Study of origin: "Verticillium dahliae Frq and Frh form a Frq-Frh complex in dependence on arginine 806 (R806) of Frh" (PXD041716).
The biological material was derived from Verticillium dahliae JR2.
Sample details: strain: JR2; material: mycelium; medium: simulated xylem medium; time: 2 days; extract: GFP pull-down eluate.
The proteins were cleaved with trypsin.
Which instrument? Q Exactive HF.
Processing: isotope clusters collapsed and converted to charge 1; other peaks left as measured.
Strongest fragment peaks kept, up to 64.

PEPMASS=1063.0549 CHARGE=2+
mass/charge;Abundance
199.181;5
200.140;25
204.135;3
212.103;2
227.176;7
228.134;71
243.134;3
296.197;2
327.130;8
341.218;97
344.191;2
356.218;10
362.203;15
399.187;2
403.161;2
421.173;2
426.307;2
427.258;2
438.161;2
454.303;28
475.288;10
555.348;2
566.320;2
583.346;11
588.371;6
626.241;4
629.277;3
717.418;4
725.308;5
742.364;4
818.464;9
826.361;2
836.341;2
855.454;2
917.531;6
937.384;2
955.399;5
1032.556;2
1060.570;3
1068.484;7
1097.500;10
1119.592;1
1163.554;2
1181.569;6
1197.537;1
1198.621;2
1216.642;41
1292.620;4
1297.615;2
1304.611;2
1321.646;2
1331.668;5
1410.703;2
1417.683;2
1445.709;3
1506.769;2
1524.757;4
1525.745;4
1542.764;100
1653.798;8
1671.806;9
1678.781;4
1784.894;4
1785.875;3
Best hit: [Carbamidomethyl]-VALLEPNDPSDVTEIIGTGK
Match confidence: 0.70
Not ruled out: nothing close
Fragment matches:
y15+: 1542.764
b3+: 341.218
b2+: 228.134
y12+: 1216.642
b4+: 454.303
a2+: 200.140
y4+: 362.203
b5+: 583.346
y5+: 475.288
internal LLE: 356.218
y16+: 1671.806
y8+: 818.464
y16-H2O+: 1653.798
internal PND: 327.130
internal LL: 227.176
y9+: 917.531
y6+: 588.371
y13+: 1331.668
internal LL-CO: 199.181
y15-NH3+: 1525.745
y7+: 717.418
internal PNDPSD: 626.241
y17+: 1784.894
y15-H2O+: 1524.757
y14+: 1445.709
y2+: 204.135
internal LE: 243.134
internal PSDVTE: 629.277
a5+: 555.348
y12-H2O+: 1198.621
internal PN: 212.103
a4+: 426.307
internal ALLE: 427.258
y10+: 1032.556
y4-H2O+: 344.191
internal PSDV: 399.187
y11+: 1119.592